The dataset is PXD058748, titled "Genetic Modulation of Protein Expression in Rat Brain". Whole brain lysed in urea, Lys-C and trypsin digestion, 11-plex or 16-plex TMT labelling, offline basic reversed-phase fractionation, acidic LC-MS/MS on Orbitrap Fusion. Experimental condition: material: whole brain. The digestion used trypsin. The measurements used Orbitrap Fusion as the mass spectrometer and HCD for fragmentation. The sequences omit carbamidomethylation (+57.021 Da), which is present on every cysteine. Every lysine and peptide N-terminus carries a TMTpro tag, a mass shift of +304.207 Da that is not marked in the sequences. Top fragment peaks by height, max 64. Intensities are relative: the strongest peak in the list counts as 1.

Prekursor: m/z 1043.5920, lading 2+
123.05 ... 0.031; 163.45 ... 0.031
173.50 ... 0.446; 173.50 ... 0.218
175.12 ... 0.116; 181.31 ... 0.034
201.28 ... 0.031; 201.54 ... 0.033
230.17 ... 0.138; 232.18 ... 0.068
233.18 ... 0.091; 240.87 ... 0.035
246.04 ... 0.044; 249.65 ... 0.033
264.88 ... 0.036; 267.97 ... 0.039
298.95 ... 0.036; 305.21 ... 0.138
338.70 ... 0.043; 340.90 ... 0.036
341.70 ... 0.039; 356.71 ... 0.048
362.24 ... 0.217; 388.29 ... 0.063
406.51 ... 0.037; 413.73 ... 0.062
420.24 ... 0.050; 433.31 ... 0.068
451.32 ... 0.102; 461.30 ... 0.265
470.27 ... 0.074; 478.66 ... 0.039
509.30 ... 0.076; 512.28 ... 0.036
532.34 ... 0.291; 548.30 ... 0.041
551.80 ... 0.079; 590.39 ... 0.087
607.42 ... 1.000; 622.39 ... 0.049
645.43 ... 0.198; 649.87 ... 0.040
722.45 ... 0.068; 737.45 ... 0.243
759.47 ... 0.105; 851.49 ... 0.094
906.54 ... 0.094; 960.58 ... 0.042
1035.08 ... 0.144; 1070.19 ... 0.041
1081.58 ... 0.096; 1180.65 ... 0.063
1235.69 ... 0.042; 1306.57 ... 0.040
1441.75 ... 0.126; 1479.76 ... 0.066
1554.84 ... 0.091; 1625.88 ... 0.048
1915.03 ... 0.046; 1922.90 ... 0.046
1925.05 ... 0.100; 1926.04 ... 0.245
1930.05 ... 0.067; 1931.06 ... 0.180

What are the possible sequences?
GVAINFVTEEDKR
Certainty: very high
Competing matches: nothing close

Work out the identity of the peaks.
y1 175.12
whole tag 305.21
b1 362.24
a2 433.31
b2 461.30
b3 532.34
y2-NH3 590.39
y2 607.42
b4 645.43
y3 722.45
b5 759.47
y4 851.49
b6 906.54
precursor-NH3++ 1035.08
y6 1081.58
y7 1180.65
b9 1235.69
y9 1441.75
b11 1479.76
y10 1554.84
y11 1625.88

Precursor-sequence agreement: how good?
We calculate m/z 1043.5931, so the error is -1.0 ppm.

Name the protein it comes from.
Eukaryotic initiation factor 4A-II (Eif4a2, Q5RKI1), residues 371 to 383.